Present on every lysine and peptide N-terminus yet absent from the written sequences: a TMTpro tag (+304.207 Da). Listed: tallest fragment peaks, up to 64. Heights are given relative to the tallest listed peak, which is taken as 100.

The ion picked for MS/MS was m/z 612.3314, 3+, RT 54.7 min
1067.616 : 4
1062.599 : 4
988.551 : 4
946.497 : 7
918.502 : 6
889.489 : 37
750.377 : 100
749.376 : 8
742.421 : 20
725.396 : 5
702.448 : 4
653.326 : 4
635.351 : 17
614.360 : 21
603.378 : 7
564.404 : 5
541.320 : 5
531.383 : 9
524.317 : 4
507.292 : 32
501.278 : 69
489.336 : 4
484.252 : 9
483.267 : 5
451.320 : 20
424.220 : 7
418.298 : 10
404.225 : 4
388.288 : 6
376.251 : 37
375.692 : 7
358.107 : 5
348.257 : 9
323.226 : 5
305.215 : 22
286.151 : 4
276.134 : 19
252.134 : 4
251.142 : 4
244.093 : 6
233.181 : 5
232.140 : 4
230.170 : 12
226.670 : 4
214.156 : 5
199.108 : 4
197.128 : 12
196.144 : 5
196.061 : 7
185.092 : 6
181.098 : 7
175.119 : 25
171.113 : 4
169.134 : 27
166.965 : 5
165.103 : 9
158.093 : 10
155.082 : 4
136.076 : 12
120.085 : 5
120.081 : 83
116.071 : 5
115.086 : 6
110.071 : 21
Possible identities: {"AMQDPVFQLPTAGR": "99%"}
Chemical formula: C75[13C]7H132N20[15N]2O23S
Error: -0.4 ppm
Backbone bonds with an ion: 12 of 13
Matched peaks:
y1	175.119
y2	232.140
y4	404.225
y5	501.278
y5^2	251.142
y6	614.360
y7	742.421
y8	889.489
y9	988.551
b1	376.251
b2	507.292
b3	635.351
b4	750.377
b6	946.497
y1-NH3	158.093
y3-NH3	286.151
y5-H2O	483.267
y5-NH3	484.252
y7-NH3	725.396
a1	348.257
a6	918.502
int PV-CO	169.134
int PT-CO	171.113
int PT-H2O	181.098
int PV	197.128
int PT	199.108
int QD	244.093
int FQ	276.134
imm. F	120.081
cleaved tag	305.215

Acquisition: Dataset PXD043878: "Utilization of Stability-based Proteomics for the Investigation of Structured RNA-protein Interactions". The specimen is from Homo sapiens. Conditions of this sample: strain: LNCaP; material: nuclear lysate. The enzyme used for digestion was trypsin. Measured on Orbitrap Exploris 480 (HCD).